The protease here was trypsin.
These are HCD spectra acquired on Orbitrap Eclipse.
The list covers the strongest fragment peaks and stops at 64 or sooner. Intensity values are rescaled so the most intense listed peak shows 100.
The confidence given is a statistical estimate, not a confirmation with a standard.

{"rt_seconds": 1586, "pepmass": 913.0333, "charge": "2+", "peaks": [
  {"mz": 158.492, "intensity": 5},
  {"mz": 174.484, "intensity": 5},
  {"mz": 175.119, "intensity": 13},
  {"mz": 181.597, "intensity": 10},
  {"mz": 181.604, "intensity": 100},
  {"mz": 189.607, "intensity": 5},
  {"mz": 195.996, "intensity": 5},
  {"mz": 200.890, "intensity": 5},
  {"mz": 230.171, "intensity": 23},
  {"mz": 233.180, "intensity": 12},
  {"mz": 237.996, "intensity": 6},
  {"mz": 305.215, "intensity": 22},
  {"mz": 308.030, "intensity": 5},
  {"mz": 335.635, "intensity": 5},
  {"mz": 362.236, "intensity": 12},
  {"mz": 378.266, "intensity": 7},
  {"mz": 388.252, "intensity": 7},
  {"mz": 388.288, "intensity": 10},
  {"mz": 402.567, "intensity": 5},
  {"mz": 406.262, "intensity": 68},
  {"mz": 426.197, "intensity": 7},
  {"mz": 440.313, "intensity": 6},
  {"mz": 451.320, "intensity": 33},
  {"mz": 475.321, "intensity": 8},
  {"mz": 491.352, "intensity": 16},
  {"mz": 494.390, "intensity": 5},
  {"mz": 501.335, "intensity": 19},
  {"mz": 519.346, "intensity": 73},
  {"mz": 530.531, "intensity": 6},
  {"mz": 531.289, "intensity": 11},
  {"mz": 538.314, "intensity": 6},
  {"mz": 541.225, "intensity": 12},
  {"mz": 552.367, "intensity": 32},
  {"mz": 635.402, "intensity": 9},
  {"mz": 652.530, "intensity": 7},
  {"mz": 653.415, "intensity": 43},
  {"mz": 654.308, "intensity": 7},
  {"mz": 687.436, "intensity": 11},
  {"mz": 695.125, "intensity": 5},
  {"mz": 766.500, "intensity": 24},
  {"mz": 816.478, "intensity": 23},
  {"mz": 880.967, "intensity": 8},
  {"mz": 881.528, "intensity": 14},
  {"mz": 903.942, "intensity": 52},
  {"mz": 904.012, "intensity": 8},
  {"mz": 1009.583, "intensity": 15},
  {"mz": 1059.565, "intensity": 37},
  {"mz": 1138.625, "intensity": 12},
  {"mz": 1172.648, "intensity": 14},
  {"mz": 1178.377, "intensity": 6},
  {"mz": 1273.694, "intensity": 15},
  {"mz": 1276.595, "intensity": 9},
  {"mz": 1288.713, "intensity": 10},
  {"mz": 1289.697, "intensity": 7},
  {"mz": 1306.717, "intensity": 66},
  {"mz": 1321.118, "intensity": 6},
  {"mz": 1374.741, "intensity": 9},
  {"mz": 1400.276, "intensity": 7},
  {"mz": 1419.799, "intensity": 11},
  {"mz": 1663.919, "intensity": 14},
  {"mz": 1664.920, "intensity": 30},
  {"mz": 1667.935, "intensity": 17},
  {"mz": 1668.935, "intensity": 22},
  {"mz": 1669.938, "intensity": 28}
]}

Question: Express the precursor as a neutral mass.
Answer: 1824.052 Da, obtained as 2 × (m/z − 1.00728).

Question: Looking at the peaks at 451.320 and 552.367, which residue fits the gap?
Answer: Gap of 101.047 observed, consistent with residue mass 101.048 for threonine (T).

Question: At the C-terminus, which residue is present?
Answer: Lysine, i.e. K.

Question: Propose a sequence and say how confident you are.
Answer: [+304.2071]-TLPAEQDLTTK[+304.2071] (very high)

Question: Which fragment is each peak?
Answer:
- 519.346: b2
- 406.262: b1
- 1306.717: y9
- 653.415: y3
- 1059.565: b7
- 451.320: y1
- 552.367: y2
- 766.500: y4
- 816.478: b5
- 305.215: tag ion
- 501.335: b2-H2O
- 491.352: a2
- 1009.583: y6
- 1273.694: b9
- 1172.648: b8
- 881.528: y5
- 541.225: int(PAEQD)
- 1138.625: y7
- 1419.799: y10
- 687.436: b4
- 1288.713: y9-H2O
- 635.402: y3-H2O
- 1374.741: b10
- 426.197: int(PAEQ)
- 654.308: int(PAEQDL)
- 1289.697: y9-NH3
- 378.266: a1

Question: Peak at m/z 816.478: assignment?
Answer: The peak at m/z 816.478 is assigned to b5, which represents the first 5 residues (TLPAE), charge 1+.

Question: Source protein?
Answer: Proteasome subunit alpha type-1 (Psma1, Q9R1P4), residues 198 to 208.